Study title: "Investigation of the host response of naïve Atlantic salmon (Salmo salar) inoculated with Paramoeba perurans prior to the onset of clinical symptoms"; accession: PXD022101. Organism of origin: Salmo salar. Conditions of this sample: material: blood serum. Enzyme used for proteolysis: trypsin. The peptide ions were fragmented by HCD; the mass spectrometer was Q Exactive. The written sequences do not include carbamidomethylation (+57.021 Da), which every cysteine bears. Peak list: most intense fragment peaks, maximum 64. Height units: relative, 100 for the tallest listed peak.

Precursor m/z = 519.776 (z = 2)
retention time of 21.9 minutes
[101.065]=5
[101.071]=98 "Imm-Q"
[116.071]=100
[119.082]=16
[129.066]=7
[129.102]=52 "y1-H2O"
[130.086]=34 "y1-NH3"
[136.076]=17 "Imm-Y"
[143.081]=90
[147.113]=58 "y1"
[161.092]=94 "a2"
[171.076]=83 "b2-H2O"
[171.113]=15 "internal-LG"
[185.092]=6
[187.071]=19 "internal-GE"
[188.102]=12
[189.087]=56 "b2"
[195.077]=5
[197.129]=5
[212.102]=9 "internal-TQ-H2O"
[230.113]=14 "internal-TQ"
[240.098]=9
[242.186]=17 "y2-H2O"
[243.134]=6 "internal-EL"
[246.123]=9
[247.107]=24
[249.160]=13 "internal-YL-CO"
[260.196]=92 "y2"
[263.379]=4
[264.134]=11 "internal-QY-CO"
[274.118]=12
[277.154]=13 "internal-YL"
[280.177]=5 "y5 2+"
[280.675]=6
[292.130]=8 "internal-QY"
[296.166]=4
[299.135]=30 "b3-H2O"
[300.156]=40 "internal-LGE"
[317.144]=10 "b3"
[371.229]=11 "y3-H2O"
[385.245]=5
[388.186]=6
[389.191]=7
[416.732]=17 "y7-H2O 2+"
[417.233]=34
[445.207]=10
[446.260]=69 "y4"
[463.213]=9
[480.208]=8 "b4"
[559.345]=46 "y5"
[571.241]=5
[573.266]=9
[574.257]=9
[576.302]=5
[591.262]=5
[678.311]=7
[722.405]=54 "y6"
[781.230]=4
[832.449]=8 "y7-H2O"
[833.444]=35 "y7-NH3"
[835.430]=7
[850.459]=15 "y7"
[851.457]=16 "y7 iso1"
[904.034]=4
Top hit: STQYLGELK [high]
Chemical formula: C46H75N11O16
Explained intensity: 71%
Cleavages seen: 6 of 8
Source protein: Apolipoprotein Eb (LOC106605689, A0A1S3RXT3)
Location: 161-169
Organism: Salmo salar